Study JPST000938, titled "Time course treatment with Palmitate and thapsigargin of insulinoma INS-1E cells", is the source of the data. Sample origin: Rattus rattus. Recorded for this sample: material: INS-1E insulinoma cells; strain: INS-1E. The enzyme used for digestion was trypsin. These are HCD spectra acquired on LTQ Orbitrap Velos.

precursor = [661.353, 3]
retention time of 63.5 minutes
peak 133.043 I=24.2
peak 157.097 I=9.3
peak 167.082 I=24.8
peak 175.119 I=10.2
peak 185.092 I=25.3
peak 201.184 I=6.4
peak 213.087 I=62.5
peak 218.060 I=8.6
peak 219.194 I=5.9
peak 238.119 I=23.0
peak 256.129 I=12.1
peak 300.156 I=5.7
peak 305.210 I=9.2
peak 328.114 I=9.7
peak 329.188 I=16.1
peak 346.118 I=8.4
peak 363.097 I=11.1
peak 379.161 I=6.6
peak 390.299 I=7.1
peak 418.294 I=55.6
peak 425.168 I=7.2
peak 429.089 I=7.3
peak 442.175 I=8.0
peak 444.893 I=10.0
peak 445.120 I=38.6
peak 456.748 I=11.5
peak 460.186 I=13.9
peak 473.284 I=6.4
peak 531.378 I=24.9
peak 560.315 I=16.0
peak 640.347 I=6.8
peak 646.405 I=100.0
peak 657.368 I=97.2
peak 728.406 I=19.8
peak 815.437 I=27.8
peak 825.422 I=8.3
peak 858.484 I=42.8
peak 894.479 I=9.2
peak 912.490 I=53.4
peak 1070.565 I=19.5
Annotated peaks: 646.405: b_3; 657.368: y_6; 213.087: internal-DP; 418.294: b_1; 912.490: y_9; 858.484: b_5; 815.437: y_8; 185.092: internal-PS; 531.378: b_2; 167.082: internal-PS-H2O; 238.119: internal-PSA-H2O; 728.406: y_7; 1070.565: b_7; 329.188: y_6++; 560.315: y_5; 256.129: internal-PSA; 456.748: y_9++; 175.119: y_1; 328.114: internal-DPD; 157.097: internal-PS-CO; 894.479: y_9-H2O; 305.210: cleaved tag; 425.168: internal-DPDP; 390.299: a_1; 640.347: y_6-NH3; 473.284: y_4
Putative peptide: [iTRAQ8plex]-LLDPDPDPSAPSALNR
Chance of being right: 99%
PTMs: an iTRAQ 8-plex tag on the N-terminus
Molecular formula: C79[13C]7H140N23[15N]O29
Calculated mass: 1981.0423 Da
Intensity explained: 81%
Protein: NAC alpha domain containing (Nacad, A0ABK0L8A8)
Measured neutral mass: 1981.037 Da